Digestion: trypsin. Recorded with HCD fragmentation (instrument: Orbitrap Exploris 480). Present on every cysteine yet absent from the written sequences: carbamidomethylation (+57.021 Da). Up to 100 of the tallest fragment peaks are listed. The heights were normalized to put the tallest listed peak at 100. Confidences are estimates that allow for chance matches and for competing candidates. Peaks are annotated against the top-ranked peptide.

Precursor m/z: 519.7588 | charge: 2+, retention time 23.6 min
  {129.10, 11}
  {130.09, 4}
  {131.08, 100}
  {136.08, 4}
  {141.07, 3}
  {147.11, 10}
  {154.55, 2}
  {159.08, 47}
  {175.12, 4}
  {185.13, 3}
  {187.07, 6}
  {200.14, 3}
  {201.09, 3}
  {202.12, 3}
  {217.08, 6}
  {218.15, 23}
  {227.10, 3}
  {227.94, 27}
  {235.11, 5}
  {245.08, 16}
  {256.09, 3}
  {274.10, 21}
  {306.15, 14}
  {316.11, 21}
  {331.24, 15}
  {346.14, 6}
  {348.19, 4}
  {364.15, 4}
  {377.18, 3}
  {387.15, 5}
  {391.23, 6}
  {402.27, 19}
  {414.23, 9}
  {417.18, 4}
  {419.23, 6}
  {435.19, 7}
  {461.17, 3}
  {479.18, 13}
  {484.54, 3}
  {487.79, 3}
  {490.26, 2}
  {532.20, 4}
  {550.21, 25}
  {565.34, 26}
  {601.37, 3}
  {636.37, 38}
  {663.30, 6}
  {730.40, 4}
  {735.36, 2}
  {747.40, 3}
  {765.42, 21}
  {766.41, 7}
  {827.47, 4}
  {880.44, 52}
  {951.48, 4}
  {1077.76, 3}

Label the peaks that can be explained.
{"y1 +K": 147.11, "y2 +A": 218.15, "y3 +I": 331.24, "y4 +A": 402.27, "y5 +Y": 565.34, "y6 +A": 636.37, "y7 +E": 765.42, "y8 +D": 880.44, "y9 +A": 951.48, "b2 +SA": 159.08, "b3 +D": 274.10, "y1-H2O": 129.10, "y1-NH3": 130.09, "y2-H2O": 200.14, "y7-H2O": 747.40, "b2-H2O": 141.07, "b3-H2O": 256.09, "a2": 131.08, "internal-AI": 185.13, "internal-AD": 187.07, "internal-EA": 201.09, "internal-DE-CO": 217.08, "internal-AY": 235.11, "internal-DE": 245.08, "internal-AYA": 306.15, "internal-ADE": 316.11, "internal-EAY-H2O": 346.14, "internal-YAI": 348.19, "internal-EAY": 364.15, "internal-ADEA": 387.15, "internal-AYAI": 419.23, "internal-EAYA": 435.19, "internal-DEAY": 479.18, "imm Y": 136.08}

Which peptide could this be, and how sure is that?
SADEAYAIAK (prob. 99%)

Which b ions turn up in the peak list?
b2 and b3.